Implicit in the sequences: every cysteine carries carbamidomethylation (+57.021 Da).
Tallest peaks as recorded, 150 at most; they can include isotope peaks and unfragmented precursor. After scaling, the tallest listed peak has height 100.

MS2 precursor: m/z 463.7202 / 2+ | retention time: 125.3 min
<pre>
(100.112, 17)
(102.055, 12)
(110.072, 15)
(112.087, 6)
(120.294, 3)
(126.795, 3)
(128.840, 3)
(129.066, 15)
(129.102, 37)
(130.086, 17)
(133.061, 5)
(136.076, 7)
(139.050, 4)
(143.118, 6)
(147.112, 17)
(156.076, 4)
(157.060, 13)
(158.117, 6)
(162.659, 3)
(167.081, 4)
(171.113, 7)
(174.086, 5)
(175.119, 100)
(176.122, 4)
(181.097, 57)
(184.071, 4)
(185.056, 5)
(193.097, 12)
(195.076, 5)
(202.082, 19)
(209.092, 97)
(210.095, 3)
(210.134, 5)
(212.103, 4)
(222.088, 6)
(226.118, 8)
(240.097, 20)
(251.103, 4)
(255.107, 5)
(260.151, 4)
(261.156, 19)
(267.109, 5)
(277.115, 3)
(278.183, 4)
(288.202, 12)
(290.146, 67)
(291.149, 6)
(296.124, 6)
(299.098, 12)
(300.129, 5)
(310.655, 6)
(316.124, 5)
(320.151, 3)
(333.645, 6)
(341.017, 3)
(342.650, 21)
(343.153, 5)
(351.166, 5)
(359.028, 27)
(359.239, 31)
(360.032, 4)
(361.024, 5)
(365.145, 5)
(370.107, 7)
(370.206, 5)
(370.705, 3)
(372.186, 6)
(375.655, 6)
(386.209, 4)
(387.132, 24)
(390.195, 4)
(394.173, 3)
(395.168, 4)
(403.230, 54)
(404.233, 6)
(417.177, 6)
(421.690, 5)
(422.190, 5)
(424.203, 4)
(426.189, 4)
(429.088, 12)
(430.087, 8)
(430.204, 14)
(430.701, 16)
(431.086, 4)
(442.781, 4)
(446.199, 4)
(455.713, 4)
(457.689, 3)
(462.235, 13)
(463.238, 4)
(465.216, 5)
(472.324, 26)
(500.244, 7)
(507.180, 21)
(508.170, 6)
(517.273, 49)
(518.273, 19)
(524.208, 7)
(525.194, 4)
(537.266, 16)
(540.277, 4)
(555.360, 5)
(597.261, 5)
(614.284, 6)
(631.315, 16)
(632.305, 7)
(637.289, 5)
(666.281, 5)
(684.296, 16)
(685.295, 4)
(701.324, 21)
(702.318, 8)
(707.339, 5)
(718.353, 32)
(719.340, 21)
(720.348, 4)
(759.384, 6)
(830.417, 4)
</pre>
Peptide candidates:
1. [Gln->pyro-Glu]-QPSNNLDR: 99%
Modifications: cyclisation to pyroglutamate on the N-terminus | Molecular formula: C37H59N13O15 | Monoisotopic mass: 925.4254 Da | Mass error: +0.5 ppm | From protein: Protein kinase C alpha type (PRKCA, P17252) | Position in protein: 326-333
Annotated peaks:
* 175.119 = y1
* 290.146 = y2
* 403.230 = y3
* 517.273 = y4
* 631.315 = y5
* 718.353 = y6
* 209.092 = b2
* 296.124 = b3
* 524.208 = b5
* 637.289 = b6
* 500.244 = y4-NH3
* 614.284 = y5-NH3
* 701.324 = y6-NH3
* 351.166 = y6-NH3++
* 507.180 = b5-NH3
* 181.097 = a2
* 174.086 = int SN-CO
* 184.071 = int SN-H2O
* 202.082 = int SN
* 316.124 = int SNN
* 112.087 = immonium R-NH3
* 176.122 = y1 M+1
* 210.095 = b2 M+1
* 291.149 = y2 M+1
* 404.233 = y3 M+1
* 518.273 = y4 M+1

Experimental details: The origin of the sample is Homo sapiens. Recorded for this sample: extract: multidrug inhibitor bead kinase enrichment; method: 2 m monolithic silica-C18 column, Q Exactive. Digest: trypsin. Fragmentation technique: HCD.